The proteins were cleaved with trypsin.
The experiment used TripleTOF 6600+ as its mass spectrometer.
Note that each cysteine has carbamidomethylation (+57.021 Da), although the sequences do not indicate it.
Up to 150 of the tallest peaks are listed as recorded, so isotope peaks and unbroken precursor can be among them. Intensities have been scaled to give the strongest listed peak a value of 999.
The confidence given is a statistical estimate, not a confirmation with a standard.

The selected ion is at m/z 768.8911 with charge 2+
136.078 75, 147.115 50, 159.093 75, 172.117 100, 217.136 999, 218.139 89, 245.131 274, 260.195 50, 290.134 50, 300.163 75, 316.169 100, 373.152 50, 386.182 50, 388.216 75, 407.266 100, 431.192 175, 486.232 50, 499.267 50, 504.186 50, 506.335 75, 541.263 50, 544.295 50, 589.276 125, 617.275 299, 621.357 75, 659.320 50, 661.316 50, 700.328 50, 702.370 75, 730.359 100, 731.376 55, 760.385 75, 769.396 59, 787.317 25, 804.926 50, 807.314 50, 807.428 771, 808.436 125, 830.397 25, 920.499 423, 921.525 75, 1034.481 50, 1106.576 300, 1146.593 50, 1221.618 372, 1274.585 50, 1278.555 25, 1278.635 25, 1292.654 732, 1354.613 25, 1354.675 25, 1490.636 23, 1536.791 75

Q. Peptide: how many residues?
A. Residues: 13.

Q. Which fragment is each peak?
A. 147.12 -> y1; 260.20 -> y2; 407.27 -> y3; 506.34 -> y4; 621.36 -> y5; 807.43 -> y7; 920.50 -> y8; 1106.58 -> y9; 1221.62 -> y10; 1292.65 -> y11; 245.13 -> b2; 316.17 -> b3; 431.19 -> b4; 617.28 -> b5; 730.36 -> b6; 217.14 -> a2; 589.28 -> a5; 760.39 -> p-NH3^2; 373.15 -> internal-ADW; 486.23 -> internal-IADW; 159.09 -> imm(W); 218.14 -> a2 isotope; 808.44 -> y7 isotope

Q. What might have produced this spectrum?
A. MIADWLGEDVFIK [99%]

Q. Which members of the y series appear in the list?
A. y1, y2, y3, y4, y5, y7, y8, y9, y10 and y11.

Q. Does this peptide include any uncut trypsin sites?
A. Zero missed sites.

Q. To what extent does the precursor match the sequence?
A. The m/z should be 768.8920 in theory, so the error is -1.1 ppm.

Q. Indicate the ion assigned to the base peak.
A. Ion: a2. m/z: 217.136. Corresponds to the first 2 residues (MI), charge 1+, minus CO.